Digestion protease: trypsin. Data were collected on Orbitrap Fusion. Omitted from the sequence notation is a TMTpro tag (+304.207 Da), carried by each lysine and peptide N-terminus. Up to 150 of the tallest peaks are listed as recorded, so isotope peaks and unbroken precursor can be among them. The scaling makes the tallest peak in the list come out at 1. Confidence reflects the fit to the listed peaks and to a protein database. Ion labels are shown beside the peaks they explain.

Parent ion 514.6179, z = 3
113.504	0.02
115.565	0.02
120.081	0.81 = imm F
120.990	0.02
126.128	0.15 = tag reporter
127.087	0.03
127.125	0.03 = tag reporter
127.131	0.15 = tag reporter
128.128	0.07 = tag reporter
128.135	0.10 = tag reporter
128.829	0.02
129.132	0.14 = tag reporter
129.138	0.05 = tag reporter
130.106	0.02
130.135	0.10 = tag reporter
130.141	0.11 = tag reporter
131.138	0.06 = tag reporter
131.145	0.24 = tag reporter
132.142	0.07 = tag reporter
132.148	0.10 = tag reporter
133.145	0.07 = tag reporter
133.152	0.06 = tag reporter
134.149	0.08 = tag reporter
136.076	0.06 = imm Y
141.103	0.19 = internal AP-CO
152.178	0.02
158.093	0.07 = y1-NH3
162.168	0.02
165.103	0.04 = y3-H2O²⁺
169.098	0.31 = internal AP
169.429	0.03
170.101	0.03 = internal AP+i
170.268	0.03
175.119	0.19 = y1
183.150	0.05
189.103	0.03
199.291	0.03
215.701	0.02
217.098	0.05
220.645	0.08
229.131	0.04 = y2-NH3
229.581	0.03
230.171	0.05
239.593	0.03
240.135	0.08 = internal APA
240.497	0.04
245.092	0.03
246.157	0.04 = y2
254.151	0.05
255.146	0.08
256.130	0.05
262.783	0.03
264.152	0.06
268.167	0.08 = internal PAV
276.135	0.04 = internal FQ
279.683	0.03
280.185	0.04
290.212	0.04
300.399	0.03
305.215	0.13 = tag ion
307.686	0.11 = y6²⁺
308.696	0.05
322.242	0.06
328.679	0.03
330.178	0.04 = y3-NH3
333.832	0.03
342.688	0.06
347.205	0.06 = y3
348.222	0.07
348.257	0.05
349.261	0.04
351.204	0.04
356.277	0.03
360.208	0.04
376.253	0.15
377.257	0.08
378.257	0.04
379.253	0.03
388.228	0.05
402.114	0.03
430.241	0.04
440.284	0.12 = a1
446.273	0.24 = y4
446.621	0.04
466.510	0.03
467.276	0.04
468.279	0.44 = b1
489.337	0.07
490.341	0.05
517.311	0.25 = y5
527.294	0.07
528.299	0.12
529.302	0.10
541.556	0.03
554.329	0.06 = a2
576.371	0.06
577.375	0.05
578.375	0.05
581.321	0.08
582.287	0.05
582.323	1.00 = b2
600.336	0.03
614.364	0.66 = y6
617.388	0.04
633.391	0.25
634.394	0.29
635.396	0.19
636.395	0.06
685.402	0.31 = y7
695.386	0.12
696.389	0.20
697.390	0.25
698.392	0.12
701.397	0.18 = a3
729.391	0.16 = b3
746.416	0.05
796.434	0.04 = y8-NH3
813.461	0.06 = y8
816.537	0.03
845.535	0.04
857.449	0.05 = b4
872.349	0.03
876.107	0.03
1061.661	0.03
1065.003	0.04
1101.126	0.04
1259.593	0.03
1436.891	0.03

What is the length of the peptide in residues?
Residues: 11.

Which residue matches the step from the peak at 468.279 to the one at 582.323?
With a residue mass of 114.043, asparagine (N) matches the gap of 114.044.

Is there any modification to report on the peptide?
Nope.

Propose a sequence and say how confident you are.
YNFQAPAVTAR, very strong, 99%
Probably co-isolated: AISGPLPAPASPR (3+), giving 430.241: y4, 489.337: b2, 527.294: y5, 576.371: b3, 633.391: b4, 695.386: y7